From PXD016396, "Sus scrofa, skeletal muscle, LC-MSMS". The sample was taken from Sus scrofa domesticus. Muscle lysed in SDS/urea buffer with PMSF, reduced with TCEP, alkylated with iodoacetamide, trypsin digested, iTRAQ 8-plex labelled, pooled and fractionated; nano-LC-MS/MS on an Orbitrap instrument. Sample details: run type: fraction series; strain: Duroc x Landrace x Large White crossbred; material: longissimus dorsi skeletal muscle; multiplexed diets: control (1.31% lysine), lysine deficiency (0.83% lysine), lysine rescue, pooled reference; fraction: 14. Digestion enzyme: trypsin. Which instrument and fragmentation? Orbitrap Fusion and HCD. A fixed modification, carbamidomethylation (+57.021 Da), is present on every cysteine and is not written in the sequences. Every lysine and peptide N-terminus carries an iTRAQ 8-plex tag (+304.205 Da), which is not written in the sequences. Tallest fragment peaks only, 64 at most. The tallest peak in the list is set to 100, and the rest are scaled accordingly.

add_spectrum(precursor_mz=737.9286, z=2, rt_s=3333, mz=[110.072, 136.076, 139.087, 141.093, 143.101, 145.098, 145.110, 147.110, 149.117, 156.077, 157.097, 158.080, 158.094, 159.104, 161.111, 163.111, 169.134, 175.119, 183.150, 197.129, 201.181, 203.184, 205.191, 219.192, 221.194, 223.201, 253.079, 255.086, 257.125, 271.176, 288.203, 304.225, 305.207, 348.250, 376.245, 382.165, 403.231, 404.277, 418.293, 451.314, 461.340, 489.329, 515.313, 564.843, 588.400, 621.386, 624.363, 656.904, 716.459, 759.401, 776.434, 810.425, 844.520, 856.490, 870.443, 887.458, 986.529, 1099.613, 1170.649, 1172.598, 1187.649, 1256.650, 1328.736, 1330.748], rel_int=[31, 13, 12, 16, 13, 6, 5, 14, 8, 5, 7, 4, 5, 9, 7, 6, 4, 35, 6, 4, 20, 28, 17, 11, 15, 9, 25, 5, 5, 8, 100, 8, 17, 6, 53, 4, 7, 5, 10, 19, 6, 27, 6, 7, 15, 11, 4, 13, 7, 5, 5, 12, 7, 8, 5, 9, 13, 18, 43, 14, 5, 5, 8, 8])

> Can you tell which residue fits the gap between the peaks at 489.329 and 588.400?
Observed 99.071, residue mass 99.068, matched to valine (V).

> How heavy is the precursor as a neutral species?
The expression (m/z − 1.00728) × 2 evaluates to 1473.843 Da.

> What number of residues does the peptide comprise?
Peptide length = 10 residues.

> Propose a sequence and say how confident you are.
ALVQQVEDLR (confidence 0.99)

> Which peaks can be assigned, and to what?
175.119 is y1, 288.203 is y2, 403.231 is y3, 759.401 is y6, 887.458 is y7, 986.529 is y8, 1099.613 is y9, 376.245 is b1, 489.329 is b2, 588.400 is b3, 716.459 is b4, 844.520 is b5, 1187.649 is b8, 158.094 is y1-NH3, 271.176 is y2-NH3, 870.443 is y7-NH3, 461.340 is a2, 257.125 is internal QQ

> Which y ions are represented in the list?
y1, y2, y3, y6, y7, y8 and y9.

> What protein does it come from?
Apolipoprotein A-IV (APOA4, O46409), residues 317 to 326; it is shared, with other genes numbering 1.

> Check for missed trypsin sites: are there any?
No, none.